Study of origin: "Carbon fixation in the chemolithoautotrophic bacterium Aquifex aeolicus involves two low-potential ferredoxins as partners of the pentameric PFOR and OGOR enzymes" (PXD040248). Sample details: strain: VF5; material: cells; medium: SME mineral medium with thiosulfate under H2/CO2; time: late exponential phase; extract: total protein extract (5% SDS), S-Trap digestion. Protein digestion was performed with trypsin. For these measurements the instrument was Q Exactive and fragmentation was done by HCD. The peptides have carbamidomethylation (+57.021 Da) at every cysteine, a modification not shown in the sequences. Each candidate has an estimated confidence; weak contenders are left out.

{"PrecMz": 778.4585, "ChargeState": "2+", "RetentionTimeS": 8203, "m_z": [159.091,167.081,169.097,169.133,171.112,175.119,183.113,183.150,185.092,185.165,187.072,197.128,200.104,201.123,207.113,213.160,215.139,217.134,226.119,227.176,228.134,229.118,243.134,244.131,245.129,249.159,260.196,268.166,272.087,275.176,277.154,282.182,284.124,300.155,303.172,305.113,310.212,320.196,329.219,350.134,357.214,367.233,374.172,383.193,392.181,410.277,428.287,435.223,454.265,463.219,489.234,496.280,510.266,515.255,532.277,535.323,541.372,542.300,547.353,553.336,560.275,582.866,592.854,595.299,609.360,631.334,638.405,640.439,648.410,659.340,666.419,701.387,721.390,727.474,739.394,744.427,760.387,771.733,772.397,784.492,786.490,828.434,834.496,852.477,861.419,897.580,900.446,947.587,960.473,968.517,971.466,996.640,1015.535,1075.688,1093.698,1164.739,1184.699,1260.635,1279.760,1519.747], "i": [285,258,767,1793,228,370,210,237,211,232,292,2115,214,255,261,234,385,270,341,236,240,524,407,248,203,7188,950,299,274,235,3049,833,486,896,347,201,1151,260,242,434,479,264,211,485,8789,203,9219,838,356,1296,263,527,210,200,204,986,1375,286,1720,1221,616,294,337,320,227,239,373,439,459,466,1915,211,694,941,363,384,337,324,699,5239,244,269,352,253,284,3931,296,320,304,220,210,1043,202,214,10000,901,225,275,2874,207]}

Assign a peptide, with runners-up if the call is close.
1. YLDAPVLGSVIPALK (99%)

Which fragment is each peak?
260.20 → y2
428.29 → y4
541.37 → y5
640.44 → y6
727.47 → y7
784.49 → y8
897.58 → y9
996.64 → y10
1093.70 → y11
547.35 → y11++
1164.74 → y12
582.87 → y12++
1279.76 → y13
277.15 → b2
392.18 → b3
463.22 → b4
560.28 → b5
659.34 → b6
410.28 → y4-H2O
1075.69 → y11-H2O
374.17 → b3-H2O
249.16 → a2
435.22 → a4
532.28 → a5
169.10 → AP internal
169.13 → PV-CO internal
171.11 → LG internal
185.17 → VL-CO internal
187.07 → DA internal
197.13 → PV internal
201.12 → LD-CO internal
213.16 → VL internal
226.12 → GSV-H2O internal
229.12 → LD internal
244.13 → GSV internal
268.17 → APV internal
282.18 → IPA internal
284.12 → DAP internal
300.16 → LDA internal
310.21 → PVL internal
357.21 → VLGS internal
367.23 → PVLG internal
383.19 → DAPV internal
454.27 → PVLGS internal
553.34 → PVLGSV internal

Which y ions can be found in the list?
y2, y4, y5, y6, y7, y8, y9, y10, y11, y12 and y13.

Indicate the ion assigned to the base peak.
The ion at m/z 1093.698 is y11, corresponding to the last 11 residues (PVLGSVIPALK), charge 1+.

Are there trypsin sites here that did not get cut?
No missed sites.